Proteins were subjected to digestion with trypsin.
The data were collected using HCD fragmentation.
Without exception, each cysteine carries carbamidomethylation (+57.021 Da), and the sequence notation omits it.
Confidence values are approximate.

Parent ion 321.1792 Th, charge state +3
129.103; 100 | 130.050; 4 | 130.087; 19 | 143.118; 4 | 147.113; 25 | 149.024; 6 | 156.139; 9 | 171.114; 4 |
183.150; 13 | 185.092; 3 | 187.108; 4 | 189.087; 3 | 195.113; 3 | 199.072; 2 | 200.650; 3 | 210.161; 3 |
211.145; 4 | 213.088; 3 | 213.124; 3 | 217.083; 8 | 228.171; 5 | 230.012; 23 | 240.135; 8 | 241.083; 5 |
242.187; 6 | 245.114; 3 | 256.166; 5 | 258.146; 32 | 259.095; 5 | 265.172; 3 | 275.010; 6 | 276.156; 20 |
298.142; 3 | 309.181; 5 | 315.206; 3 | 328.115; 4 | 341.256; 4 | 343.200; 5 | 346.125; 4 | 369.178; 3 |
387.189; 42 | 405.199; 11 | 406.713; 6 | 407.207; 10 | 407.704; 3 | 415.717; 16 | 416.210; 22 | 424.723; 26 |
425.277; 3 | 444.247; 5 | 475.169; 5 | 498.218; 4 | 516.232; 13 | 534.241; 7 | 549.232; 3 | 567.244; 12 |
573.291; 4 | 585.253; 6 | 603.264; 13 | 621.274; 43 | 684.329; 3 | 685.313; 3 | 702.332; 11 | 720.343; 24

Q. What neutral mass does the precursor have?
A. Applying (m/z − 1.00728) × 3 yields 960.516 Da.

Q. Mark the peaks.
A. {"y1+": 147.113, "y2+": 276.156, "y3+": 405.199, "y4+": 534.241, "y5+": 621.274, "y6+": 720.343, "y7++": 424.723, "b2+": 242.187, "b3+": 341.256, "y1-H2O+": 129.103, "y1-NH3+": 130.087, "y2-H2O+": 258.146, "y3-H2O+": 387.189, "y4-H2O+": 516.232, "y5-H2O+": 603.264, "y6-H2O+": 702.332, "y7-H2O++": 415.717, "y7-NH3++": 416.210, "int. VS": 187.108, "int. SE-CO": 189.087, "int. SE-H2O": 199.072, "int. SE": 217.083, "int. KV": 228.171, "int. EE-H2O": 241.083, "int. EE": 259.095, "int. KVS": 315.206, "int. SEE-H2O": 328.115, "int. SEE": 346.125, "int. KVSE": 444.247, "int. SEEE": 475.169}

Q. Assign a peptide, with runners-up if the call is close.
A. LKVSEEEK
P(correct): 99%
Also possible: none close

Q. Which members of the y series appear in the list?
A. y1, y2, y3, y4, y5, y6 and y7.

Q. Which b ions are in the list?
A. b2 and b3.